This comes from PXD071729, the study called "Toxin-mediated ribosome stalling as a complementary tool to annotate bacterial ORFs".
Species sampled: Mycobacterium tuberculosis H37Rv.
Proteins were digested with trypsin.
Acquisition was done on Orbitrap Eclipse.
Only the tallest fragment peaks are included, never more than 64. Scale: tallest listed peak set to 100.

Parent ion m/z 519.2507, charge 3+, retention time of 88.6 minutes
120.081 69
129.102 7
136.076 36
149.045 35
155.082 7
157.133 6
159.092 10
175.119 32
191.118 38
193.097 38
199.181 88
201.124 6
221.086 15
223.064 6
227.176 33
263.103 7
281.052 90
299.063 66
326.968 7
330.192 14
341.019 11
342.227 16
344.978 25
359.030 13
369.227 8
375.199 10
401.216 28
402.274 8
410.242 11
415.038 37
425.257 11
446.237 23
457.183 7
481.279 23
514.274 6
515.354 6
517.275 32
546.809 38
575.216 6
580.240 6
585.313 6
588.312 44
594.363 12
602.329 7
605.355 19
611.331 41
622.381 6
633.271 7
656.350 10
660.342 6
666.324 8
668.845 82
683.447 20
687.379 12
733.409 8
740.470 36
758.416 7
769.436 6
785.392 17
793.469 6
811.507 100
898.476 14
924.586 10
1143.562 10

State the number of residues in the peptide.
It has 15 residues.

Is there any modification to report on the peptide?
The answer is no.

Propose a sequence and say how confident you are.
EYGFTAEAVAAAAER - high, 99%

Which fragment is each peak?
120.08 → F immonium
136.08 → Y immonium
175.12 → y(1)
375.20 → y(3)
446.24 → y(4)
517.28 → y(5)
580.24 → b(5)-H2O
588.31 → y(6)
687.38 → y(7)
758.42 → y(8)
Likely also present: ILSTGGMLEAAHTTR [z=3] - b(2) 227.18, y(4) 514.27, y(5) 585.31, y(6) 656.35, b(7) 660.34, y(7) 785.39, y(8) 898.48, y(11) 1143.56